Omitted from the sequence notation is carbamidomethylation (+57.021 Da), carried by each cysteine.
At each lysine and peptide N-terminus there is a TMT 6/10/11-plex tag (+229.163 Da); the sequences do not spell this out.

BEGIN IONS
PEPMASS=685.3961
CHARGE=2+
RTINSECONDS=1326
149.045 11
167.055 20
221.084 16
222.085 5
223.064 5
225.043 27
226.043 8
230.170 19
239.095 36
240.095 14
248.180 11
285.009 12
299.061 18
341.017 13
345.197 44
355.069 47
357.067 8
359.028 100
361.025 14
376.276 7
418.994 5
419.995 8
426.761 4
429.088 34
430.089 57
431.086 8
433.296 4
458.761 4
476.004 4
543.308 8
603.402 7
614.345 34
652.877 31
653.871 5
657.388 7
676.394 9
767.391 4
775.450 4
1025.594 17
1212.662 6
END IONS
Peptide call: N[Deamidated]HLGDLNK [tentative, 45%]
Precursor neutral mass: 1368.778 Da
Peak identities:
* 345.197 = b1
* 230.170 = intact tag
* 1025.594 = y7
* 676.394 = parent-H2O++
* 376.276 = y1
* 603.402 = y3
* 767.391 = b5
* 775.450 = y5

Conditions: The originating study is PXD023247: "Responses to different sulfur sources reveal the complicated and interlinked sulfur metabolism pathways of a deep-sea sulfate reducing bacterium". Sampled organism(s): Oceanidesulfovibrio marinus. Digest: trypsin. Instrument and fragmentation method: Q Exactive Plus, HCD.